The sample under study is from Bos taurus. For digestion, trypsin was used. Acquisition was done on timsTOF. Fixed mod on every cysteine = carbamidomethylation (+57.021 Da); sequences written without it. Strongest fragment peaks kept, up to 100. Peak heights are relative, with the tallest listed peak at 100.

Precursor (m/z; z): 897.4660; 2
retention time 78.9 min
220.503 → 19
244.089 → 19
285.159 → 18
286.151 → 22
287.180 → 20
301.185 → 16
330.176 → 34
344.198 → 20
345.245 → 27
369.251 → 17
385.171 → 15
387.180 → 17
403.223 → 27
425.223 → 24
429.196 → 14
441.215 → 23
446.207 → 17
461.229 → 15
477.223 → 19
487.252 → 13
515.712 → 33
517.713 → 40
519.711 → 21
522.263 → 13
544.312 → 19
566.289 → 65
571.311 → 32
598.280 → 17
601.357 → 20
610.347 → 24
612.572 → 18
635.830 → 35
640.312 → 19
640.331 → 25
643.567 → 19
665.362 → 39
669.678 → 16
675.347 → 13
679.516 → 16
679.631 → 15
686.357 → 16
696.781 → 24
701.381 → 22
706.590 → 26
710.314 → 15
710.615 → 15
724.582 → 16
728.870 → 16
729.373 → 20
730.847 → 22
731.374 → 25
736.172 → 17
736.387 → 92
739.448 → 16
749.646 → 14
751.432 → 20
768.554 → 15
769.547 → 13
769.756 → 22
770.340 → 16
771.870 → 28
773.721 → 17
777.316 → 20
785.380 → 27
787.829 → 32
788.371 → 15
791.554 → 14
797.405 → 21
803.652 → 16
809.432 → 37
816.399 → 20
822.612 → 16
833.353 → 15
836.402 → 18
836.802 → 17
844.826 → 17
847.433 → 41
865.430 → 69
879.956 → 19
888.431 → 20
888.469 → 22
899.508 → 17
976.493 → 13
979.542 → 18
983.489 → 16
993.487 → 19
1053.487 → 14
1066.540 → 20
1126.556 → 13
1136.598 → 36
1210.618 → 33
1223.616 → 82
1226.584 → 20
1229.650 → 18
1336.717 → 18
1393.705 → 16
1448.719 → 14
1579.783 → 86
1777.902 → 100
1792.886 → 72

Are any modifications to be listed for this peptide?
No, nothing to report.

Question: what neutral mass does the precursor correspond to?
That works out to 1792.917 Da: (m/z − 1.00728) × 2.

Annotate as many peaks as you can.
ion	m/z
y4	403.22
y5	566.29
b5	571.31
b6-H2O	640.33
y6	665.36
a7	701.38
b7	729.37
y7	736.39
b8	816.40
y8-H2O	847.43
y8	865.43
precursor-H2O^2	888.47
y11	1136.60
b12-H2O	1210.62
y12	1223.62
y13	1336.72
b14	1448.72
y15	1579.78

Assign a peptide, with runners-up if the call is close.
TLQDLSASLEAVYGQAK
Probability correct: 99%